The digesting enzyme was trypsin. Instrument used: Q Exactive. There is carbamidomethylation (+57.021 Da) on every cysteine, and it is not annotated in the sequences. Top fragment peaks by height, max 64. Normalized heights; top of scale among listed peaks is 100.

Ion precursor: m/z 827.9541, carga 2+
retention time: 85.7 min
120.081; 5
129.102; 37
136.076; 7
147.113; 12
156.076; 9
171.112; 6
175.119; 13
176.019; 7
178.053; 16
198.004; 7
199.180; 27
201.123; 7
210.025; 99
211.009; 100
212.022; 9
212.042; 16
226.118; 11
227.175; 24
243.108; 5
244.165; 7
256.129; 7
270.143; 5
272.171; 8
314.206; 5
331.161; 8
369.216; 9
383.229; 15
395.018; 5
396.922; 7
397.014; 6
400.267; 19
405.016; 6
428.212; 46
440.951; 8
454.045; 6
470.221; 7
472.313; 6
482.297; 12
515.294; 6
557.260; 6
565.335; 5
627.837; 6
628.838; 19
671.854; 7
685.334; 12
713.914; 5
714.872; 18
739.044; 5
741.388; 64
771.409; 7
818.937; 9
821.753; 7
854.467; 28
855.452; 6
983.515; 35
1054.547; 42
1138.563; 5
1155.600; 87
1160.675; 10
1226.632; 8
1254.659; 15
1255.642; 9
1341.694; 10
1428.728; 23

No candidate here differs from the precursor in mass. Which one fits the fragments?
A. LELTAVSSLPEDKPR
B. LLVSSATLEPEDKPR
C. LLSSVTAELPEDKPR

(C)

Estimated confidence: high, 99%
Labelled peaks:
175.119 → y1
199.180 → a2
201.123 → internal LS
227.175 → b2
272.171 → y2
314.206 → b3
383.229 → b4-H2O
400.267 → y3
470.221 → internal PEDK
482.297 → b5-H2O
515.294 → y4
627.837 → y11^2
714.872 → y13^2
741.388 → y6
771.409 → y14^2
854.467 → y7
983.515 → y8
1054.547 → y9
1138.563 → y10-NH3
1155.600 → y10
1254.659 → y11
1255.642 → b12
1341.694 → y12
1428.728 → y13